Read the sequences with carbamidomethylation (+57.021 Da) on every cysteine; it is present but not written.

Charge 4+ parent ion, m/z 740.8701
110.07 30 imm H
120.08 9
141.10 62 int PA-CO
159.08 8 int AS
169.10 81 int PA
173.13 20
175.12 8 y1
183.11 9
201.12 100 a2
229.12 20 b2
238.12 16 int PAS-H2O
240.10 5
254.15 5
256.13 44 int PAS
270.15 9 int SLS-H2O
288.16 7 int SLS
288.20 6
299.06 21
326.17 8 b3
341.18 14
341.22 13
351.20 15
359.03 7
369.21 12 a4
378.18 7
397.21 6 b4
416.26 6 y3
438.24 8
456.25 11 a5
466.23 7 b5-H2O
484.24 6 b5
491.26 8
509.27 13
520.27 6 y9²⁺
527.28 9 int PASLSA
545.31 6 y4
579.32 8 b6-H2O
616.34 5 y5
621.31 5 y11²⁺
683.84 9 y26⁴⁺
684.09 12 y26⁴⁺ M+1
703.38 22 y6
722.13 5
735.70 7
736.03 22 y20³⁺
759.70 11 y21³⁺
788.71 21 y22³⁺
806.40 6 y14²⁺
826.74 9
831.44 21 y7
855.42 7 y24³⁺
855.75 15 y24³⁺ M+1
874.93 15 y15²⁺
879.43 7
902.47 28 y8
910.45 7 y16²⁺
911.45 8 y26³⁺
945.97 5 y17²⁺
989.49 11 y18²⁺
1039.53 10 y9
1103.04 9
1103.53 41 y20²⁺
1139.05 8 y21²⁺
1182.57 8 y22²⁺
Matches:
* DLPASLSAPMSAAHQLQ(deam)AMHAQSAELQR (prob. 50%)
* DLPASLSAPMSAAHQ(deam)LQAMHAQSAELQR (prob. 50%)
The doubt is over which residue is modified.
Protein: Atrophin-1 (ATN1, P54259); Protein positions: 1125-1152; Neutral mass: 2959.451 Da

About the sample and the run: Derived from Homo sapiens. Recorded for this sample: strain: U2OS; material: cells; method: Q Exactive HF; fraction: F3. For digestion, trypsin was used. Fragmentation: HCD.